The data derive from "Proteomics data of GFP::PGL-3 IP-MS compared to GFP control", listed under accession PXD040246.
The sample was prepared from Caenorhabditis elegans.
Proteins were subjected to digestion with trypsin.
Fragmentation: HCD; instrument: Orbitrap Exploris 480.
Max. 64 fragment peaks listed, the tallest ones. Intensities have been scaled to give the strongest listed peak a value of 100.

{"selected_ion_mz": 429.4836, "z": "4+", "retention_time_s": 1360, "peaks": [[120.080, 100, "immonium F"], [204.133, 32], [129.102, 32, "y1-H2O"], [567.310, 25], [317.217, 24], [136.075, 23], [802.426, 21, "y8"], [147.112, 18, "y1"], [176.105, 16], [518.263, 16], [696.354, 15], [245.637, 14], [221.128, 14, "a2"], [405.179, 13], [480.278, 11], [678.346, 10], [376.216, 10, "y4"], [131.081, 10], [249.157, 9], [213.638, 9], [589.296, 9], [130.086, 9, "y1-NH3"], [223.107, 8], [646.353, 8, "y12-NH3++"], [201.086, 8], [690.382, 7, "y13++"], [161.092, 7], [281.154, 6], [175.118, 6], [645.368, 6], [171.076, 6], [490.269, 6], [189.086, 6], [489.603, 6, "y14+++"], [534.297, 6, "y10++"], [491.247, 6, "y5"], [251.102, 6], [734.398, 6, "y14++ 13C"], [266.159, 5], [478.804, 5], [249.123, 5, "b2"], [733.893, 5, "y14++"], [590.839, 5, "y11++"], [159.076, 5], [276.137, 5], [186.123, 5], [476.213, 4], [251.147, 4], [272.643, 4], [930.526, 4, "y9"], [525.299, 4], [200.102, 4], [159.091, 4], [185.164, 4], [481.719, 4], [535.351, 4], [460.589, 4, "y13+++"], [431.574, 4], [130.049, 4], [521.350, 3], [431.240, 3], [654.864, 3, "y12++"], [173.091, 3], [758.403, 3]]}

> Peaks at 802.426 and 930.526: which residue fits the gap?
The gap equals 128.100 and corresponds to lysine (K), which has a residue mass of 128.095.

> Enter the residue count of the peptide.
Its length is 16 residues.

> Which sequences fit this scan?
#1 FTSAQLHKPTLDTGAK (firm)

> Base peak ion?
The annotation at m/z 120.080 is immonium F, which stands for the immonium ion of phenylalanine.

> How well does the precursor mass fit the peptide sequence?
Error +0.2 ppm vs. calculated m/z 429.4835.